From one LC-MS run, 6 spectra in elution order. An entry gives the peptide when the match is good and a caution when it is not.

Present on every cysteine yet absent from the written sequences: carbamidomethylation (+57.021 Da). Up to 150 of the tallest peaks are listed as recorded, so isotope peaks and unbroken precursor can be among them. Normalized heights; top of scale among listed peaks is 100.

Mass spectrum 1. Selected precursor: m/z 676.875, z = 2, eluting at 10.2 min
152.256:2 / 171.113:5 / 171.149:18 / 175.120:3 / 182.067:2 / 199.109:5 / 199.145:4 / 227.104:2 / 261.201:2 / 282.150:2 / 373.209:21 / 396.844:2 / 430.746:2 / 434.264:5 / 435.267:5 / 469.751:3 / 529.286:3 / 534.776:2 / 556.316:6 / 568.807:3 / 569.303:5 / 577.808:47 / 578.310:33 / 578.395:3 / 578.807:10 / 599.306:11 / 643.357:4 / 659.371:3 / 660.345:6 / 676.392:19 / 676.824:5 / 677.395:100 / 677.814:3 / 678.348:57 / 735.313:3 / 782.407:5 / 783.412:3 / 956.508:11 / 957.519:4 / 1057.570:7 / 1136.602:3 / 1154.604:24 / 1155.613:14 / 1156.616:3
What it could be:
* VVPTTQKPEPEK (strong, 90%)
Modified residues: none
Measured neutral mass: 1351.735 Da
Ions assigned: 373.209 is y3, 599.306 is y5, 956.508 is y8, 529.286 is y9++, 1154.604 is y10, 577.808 is y10++, 199.145 is b2, 469.751 is y8-H2O++, 1136.602 is y10-H2O, 568.807 is y10-H2O++, 171.149 is a2, 171.113 is int. PT-CO, 199.109 is int. PT, 227.104 is int. PE, 578.310 is y10++ 13C, 578.807 is y10++ 13C2, 957.519 is y8 13C, 1155.613 is y10 13C, 1156.616 is y10 13C2

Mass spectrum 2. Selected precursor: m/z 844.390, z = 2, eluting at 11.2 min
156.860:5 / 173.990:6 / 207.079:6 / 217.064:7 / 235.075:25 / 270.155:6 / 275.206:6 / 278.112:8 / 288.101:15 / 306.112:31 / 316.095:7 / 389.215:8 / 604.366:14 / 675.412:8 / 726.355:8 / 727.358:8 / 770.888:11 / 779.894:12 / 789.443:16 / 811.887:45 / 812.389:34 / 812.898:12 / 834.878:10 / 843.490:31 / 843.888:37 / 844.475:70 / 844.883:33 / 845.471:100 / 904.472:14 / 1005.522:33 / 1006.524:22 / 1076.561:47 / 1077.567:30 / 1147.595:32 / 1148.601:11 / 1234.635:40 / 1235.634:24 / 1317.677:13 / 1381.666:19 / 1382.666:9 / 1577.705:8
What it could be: not identified
Measured neutral mass: 1686.765 Da

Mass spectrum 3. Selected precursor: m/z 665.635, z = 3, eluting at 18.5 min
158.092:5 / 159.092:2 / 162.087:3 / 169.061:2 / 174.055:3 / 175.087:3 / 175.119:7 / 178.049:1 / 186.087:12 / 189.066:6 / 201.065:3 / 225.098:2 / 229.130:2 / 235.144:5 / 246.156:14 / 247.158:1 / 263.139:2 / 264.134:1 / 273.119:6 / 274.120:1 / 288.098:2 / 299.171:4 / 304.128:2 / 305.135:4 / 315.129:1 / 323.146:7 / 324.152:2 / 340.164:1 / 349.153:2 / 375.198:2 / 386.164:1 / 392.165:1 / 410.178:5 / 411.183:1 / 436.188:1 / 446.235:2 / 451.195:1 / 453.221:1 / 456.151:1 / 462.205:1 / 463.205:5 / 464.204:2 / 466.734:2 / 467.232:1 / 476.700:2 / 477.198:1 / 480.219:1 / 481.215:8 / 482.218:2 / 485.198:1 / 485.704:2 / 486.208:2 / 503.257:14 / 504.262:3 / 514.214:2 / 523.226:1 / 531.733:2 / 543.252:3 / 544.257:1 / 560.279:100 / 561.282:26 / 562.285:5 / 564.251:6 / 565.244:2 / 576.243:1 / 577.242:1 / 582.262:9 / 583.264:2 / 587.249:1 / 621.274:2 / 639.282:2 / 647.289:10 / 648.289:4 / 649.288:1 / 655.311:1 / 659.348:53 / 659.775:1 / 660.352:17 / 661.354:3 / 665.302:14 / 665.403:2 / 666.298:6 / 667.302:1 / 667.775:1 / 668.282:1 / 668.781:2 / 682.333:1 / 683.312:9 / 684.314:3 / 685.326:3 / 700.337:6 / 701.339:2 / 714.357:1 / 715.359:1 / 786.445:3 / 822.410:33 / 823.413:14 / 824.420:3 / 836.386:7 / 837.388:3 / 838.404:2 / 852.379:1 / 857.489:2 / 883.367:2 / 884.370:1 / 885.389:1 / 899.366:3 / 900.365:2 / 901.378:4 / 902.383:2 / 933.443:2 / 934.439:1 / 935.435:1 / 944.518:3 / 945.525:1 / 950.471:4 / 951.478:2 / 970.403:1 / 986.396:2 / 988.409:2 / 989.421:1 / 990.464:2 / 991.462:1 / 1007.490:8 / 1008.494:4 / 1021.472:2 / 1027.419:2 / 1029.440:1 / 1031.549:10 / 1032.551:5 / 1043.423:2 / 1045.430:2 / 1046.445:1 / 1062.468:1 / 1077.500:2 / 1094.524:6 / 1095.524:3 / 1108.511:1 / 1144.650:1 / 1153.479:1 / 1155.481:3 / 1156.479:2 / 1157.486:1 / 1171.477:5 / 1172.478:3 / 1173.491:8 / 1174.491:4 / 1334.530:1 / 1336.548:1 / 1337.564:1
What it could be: not identified
Measured neutral mass: 1993.883 Da

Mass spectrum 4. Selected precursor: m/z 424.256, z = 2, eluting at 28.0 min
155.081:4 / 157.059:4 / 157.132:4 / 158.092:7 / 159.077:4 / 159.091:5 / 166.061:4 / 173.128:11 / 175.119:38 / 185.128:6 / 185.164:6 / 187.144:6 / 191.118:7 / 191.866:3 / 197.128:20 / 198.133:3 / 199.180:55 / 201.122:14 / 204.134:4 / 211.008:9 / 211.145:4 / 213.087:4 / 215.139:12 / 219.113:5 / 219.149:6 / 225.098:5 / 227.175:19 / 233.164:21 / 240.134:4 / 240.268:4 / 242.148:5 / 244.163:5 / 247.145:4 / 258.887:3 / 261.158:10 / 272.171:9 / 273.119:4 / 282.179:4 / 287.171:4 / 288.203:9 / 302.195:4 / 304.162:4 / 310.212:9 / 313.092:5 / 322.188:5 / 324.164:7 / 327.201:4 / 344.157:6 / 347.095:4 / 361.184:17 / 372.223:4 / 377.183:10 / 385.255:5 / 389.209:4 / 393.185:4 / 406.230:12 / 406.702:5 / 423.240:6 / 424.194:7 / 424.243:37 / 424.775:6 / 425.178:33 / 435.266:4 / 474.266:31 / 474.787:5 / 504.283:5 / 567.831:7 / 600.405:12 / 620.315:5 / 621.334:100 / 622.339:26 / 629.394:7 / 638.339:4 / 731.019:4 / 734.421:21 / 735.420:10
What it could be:
* LLFIADR (moderate, 75%)
* LIFLADR (very weak, 5%)
* LLFLADR (very weak, 5%)
The I/L forms fit the peaks equally well.
Measured neutral mass: 846.497 Da
Ions assigned, taking the likeliest candidate: 175.119 is y1, 361.184 is y3, 474.266 is y4, 621.334 is y5, 734.421 is y6, 227.175 is b2, 158.092 is y1-NH3, 273.119 is y2-NH3, 344.157 is y3-NH3, 199.180 is a2, 157.132 is int. IA-CO, 185.128 is int. IA, 233.164 is int. LF-CO, 261.158 is int. LF, 622.339 is y5 13C, 735.420 is y6 13C

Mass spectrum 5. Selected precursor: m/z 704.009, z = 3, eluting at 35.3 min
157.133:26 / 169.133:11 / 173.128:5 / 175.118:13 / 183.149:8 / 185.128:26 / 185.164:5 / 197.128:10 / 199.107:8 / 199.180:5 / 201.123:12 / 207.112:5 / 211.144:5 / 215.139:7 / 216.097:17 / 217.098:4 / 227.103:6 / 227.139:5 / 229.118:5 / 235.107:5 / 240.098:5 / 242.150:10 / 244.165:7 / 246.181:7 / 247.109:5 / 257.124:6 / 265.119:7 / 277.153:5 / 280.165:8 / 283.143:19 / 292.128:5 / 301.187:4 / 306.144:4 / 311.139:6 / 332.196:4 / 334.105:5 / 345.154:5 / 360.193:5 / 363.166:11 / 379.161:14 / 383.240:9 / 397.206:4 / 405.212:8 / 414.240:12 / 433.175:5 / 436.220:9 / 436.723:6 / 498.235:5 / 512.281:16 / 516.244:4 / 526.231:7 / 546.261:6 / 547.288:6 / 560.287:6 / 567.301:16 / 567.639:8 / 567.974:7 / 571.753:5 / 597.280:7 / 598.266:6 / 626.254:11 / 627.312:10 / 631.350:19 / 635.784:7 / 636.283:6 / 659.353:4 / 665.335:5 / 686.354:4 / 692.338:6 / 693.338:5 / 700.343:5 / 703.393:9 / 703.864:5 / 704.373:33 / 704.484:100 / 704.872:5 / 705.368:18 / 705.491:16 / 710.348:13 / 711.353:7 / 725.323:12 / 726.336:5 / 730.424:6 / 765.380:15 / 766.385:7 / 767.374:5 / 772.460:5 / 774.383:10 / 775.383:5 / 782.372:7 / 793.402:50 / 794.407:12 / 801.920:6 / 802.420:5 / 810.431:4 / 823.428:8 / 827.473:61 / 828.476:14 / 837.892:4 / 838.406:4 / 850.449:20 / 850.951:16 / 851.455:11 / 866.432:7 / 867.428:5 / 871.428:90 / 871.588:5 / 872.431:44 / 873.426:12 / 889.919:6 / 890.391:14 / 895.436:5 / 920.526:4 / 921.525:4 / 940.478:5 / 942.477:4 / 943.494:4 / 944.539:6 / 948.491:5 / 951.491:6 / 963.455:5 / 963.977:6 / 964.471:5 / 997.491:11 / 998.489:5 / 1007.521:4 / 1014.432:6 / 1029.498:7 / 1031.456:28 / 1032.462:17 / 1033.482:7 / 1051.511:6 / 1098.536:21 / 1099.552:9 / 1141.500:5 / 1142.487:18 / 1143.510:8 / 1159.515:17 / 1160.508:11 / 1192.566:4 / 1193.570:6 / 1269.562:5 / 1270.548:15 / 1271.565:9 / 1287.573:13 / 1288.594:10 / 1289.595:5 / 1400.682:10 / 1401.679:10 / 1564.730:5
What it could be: none found
Measured neutral mass: 2109.005 Da

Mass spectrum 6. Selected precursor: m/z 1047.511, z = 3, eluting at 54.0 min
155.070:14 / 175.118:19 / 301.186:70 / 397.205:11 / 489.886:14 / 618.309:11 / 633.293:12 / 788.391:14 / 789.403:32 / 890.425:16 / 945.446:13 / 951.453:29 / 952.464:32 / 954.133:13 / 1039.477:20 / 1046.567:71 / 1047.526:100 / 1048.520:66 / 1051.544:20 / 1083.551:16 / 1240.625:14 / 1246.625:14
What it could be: unassigned
Measured neutral mass: 3139.511 Da

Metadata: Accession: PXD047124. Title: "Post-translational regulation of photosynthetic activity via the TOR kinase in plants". Taxon: Nicotiana benthamiana. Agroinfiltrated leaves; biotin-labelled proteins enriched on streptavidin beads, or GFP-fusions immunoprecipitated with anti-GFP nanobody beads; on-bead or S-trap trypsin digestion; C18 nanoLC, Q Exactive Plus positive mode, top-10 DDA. Recorded for this sample: material: leaf; treatment: biotin labelling; extract: streptavidin enrichment of biotinylated proteins. For digestion, trypsin was used. MS2 fragmentation method: HCD.